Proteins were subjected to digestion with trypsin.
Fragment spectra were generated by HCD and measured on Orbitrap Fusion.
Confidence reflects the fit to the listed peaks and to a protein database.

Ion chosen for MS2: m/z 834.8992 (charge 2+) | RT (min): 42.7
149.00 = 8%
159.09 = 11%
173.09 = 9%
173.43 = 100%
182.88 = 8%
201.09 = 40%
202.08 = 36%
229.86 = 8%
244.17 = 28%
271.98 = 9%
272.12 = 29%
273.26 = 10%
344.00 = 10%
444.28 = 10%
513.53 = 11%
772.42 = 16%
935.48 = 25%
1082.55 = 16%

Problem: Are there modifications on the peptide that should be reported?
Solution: The answer is no.

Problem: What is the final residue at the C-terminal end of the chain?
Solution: Lysine, symbol K.

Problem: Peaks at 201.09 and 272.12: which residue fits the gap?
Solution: They sit 71.03 apart, and that matches alanine (A) (residue mass 71.04).

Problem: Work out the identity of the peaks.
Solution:
- 244.17: y2
- 444.28: y4
- 772.42: y7
- 935.48: y8
- 1082.55: y9
- 201.09: b2
- 272.12: b3
- 173.09: a2
- 159.09: imm. W

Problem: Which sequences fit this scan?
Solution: AEAEWFYDNVSLPK (almost certain)

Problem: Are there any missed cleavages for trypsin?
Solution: Missed sites: 0.

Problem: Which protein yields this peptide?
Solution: Titin isoform X1 (ttn.2, A0A1S3PNJ9, Salmo salar), residues 11292 to 11305; number of other genes with the same peptide: 1.